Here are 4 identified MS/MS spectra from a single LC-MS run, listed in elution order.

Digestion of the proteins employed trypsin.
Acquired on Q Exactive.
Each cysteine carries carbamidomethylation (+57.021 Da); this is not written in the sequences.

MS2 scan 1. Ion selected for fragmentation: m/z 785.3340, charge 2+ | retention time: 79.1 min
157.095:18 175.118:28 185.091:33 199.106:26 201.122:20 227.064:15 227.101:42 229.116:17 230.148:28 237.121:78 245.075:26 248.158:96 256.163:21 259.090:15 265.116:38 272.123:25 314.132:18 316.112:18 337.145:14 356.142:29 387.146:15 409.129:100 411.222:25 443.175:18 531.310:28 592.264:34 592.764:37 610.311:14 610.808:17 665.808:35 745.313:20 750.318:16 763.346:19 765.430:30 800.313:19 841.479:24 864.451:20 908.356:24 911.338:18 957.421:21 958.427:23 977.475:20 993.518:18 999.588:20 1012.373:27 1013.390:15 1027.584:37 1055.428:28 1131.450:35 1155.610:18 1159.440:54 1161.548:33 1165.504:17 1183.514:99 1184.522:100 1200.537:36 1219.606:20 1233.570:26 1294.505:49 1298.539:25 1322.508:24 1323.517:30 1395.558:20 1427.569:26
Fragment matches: 248.158 [y2]; 411.222 [y3]; 957.421 [y7]; 1183.514 [y9]; 592.264 [y9(2+)]; 1298.539 [y10]; 1427.569 [y11]; 272.123 [b3]; 387.146 [b4]; 911.338 [b8]; 1012.373 [b9]; 1159.440 [b10]; 1322.508 [b11]; 230.148 [y2-H2O]; 1165.504 [y9-H2O]; 1131.450 [a10]; 1294.505 [a11]; 316.112 [int(AED)]; 592.764 [y9(2+) isotope]; 958.427 [y7 isotope]; 1184.522 [y9 isotope]; 1323.517 [b11 isotope]
Peptide call: AAEDPEFETFYTK + a sodium ion in place of a proton (+21.982 Da) (site open)
Estimated confidence: very likely, 90%

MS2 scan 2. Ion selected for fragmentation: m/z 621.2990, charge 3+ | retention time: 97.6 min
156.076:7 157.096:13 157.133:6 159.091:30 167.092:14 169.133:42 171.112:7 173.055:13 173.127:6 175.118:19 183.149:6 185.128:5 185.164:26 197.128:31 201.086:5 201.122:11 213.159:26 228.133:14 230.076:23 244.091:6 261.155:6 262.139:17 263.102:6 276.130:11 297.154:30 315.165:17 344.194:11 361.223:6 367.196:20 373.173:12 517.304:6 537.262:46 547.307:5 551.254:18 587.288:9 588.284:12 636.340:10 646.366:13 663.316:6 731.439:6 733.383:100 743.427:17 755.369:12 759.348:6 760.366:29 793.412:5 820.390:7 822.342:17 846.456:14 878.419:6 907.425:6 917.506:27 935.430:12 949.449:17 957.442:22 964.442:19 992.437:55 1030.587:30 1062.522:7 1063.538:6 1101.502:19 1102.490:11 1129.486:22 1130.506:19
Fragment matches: 262.139 [y2]; 537.262 [y4]; 636.340 [y5]; 733.383 [y6]; 367.196 [y6(2+)]; 760.366 [y13(2+)]; 173.055 [b2]; 230.076 [b3]; 822.342 [b8]; 935.430 [b9]; 992.437 [b10]; 1129.486 [b11]; 663.316 [b13(2+)]; 373.173 [y3-NH3]; 907.425 [a9]; 964.442 [a10]; 1101.502 [a11]; 344.194 [int(PVF)]; 159.091 [Imm-W]
Peptide call: GDGIAEAWLGHPVFQDK with a sodium ion in place of a proton (+21.982 Da) (unlocalised)
Estimated confidence: very likely, 90%

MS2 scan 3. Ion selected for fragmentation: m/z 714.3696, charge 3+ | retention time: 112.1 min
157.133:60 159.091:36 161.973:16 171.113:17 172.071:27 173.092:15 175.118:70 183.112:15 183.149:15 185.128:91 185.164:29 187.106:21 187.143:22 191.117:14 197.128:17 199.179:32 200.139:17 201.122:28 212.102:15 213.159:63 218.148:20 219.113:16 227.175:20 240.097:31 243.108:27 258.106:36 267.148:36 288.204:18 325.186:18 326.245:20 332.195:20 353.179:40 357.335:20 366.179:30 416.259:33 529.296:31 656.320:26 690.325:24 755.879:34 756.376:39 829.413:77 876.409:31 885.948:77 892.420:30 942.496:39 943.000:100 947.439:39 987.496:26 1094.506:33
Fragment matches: 175.118 [y1]; 288.204 [y2]; 416.259 [y3]; 755.879 [y12(2+)]; 829.413 [y13(2+)]; 885.948 [y14(2+)]; 942.496 [y15(2+)]; 258.106 [b2]; 756.376 [b12(2+)]; 240.097 [b2-H2O]; 353.179 [b3-H2O]
Peptide call: EQIIFPEIEFDKVDQIR with a sodium ion in place of a proton (+21.982 Da) (unlocalised)
Estimated confidence: very likely, 90%

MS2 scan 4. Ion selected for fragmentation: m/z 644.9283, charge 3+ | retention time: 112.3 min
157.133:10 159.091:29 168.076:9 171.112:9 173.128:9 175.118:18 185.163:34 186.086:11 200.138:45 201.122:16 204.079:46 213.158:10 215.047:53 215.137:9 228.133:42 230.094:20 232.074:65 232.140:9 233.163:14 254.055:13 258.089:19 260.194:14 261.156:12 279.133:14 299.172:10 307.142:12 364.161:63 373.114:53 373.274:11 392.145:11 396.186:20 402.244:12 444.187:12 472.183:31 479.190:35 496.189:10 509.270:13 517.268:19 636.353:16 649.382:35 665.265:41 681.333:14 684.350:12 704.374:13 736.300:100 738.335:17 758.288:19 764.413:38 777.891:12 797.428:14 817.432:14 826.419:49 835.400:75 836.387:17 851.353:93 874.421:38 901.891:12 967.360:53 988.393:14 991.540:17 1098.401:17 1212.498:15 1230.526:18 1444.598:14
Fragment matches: 307.142 [y2]; 364.161 [y3]; 479.190 [y4]; 665.265 [y5]; 736.300 [y6]; 1230.526 [y10]; 1444.598 [y12]; 851.353 [y14(2+)]; 232.074 [b2]; 967.360 [b8]; 1098.401 [b9]; 1212.498 [y10-H2O]; 204.079 [a2]; 373.114 [int(PCD)]; 472.183 [int(PCDV)]; 159.091 [Imm-W]
Peptide call: ACPCDVLEMVAWDGCK plus a sodium ion in place of a proton (+21.982 Da), site not determined
Estimated confidence: very likely, 90%